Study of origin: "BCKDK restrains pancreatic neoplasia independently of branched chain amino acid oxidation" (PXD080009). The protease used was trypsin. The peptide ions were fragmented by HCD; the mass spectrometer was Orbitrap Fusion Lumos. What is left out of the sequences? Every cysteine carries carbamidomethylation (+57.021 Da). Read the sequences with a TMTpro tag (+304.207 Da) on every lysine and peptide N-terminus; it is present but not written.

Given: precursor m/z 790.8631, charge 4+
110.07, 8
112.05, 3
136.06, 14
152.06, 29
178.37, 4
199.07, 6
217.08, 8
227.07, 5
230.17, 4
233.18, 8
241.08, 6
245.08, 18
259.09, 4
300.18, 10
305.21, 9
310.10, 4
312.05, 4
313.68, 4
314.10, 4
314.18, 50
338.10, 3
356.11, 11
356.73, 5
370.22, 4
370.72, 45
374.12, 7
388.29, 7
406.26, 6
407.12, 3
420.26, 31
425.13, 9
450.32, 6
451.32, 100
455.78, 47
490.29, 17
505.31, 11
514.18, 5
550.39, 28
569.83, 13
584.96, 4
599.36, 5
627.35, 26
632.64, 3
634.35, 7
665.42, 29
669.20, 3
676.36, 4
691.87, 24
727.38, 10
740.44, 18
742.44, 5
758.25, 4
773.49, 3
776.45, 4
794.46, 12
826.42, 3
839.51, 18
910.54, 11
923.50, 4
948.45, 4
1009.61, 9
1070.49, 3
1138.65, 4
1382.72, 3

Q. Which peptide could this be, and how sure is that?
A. GQHLVAVEEDAES(+79.97)EDEDEEDVK
Reliability: 99%

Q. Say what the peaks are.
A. 451.32 (y1), 314.18 (b3++), 455.78 (b6++), 370.72 (b4++), 420.26 (b5++), 665.42 (y3), 550.39 (y2), 627.35 (b3), 691.87 (b10++), 245.08 (internal-ED), 740.44 (b4), 839.51 (b5), 490.29 (b2), 569.83 (b8++), 794.46 (y4), 910.54 (b6), 505.31 (b7++), 356.11 (internal-EED-H2O), 727.38 (b11++), 1009.61 (b7), 305.21 (tag ion), 217.08 (internal-ED-CO), 110.07 (immonium H), 374.12 (internal-EED), 634.35 (b9++), 241.08 (internal-EE-H2O), 599.36 (a3), 227.07 (internal-ED-H2O), 923.50 (y5), 1138.65 (b8), 948.45 (b15-H3PO4++), 259.09 (internal-EE), 776.45 (y4-H2O), 1070.49 (b17-H3PO4++), 826.42 (b13-H3PO4++), 1382.72 (b10)